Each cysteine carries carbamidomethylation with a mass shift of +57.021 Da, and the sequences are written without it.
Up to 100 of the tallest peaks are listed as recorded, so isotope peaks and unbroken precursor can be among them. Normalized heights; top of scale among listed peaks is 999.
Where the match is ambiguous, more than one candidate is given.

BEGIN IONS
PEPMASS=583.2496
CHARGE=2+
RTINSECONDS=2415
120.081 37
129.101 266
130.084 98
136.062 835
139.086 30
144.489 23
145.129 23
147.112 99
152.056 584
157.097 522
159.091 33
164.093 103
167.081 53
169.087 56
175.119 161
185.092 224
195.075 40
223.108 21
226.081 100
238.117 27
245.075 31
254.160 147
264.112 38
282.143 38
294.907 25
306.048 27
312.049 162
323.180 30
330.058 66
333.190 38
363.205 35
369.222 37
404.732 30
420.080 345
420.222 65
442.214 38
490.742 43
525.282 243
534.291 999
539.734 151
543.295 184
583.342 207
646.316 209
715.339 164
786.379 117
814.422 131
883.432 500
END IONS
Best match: SPPAS(ph)PESWK, probability 0.99
Molecular formula: C49H73N12O19P
Error: -0.5 ppm
Intensity explained: 36%
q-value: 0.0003
Protein: Chromosome alignment-maintaining phosphoprotein 1 (CHAMP1, Q96JM3)
Location: 382-391
Protein's organism: Homo sapiens
Precursor neutral mass: 1164.485 Da
Stretches of unproven order: A4-S5, P6-E7
Peak identities: 147.112 is y1, 333.190 is y2, 420.222 is y3, 646.316 is y5, 539.734 is y9++, 185.092 is b2, 282.143 is b3, 129.101 is y1-H2O, 130.084 is y1-NH3, 715.339 is y6-H3PO4, 786.379 is y7-H3PO4, 883.432 is y8-H3PO4, 442.214 is y8-H3PO4++, 490.742 is y9-H3PO4++, 167.081 is b2-H2O, 157.097 is a2, 159.091 is imm. W

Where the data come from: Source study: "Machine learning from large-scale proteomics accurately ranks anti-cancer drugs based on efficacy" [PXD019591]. Biological source: Homo sapiens. Experimental condition: material: cancer cell line. Proteins were cut into peptides with trypsin. Acquisition instrument: Q Exactive Plus.